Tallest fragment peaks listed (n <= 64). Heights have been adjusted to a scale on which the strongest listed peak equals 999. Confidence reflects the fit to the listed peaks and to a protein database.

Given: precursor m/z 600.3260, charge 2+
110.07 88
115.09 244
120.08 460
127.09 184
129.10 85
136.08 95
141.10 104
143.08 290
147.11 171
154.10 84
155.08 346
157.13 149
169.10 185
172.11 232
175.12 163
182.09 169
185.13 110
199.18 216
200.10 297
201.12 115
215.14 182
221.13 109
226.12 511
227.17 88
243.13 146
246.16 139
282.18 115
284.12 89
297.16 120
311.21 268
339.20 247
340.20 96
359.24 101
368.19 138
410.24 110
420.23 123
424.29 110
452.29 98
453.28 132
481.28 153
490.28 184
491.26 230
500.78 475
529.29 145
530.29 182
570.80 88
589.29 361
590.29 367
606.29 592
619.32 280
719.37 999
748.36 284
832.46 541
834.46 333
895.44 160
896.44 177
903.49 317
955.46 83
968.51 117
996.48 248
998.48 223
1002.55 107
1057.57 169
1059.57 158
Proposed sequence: AAGPALLDAC[Carbamidomethyl]LK
Posterior probability: 99%
Mods: carbamidomethylation on C10 | Error: -0.5 ppm | Matched intensity: 48% | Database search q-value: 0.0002 | Observed mass: 1198.637 Da
Annotated peaks: 147.11 y1 +K, 420.23 y3 +C[Carbamidomethyl]L, 491.26 y4 +A, 606.29 y5 +D, 719.37 y6 +L, 832.46 y7 +L, 903.49 y8 +A, 500.78 y9++ +P, 1057.57 y10 +G, 529.29 y10++, 143.08 b2 +AA, 200.10 b3 +G, 297.16 b4 +P, 368.19 b5 +A, 481.28 b6 +L, 129.10 y1-H2O, 182.09 b3-H2O, 115.09 a2, 172.11 a3, 340.20 a5, 453.28 a6, 226.12 int. AGP, 282.18 int. PAL, 339.20 int. GPAL

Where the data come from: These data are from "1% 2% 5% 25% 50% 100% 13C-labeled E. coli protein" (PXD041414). This sample is of Escherichia coli origin. The sample: material: cells; medium: M9 minimal medium with glucose; extract: TCA-acetone protein extract, FASP tryptic digest; treatment: 13C-glucose labelling; dose: 5% 13C atom abundance. The protein sample was treated with trypsin for digestion. Acquisition: HCD on Orbitrap Fusion.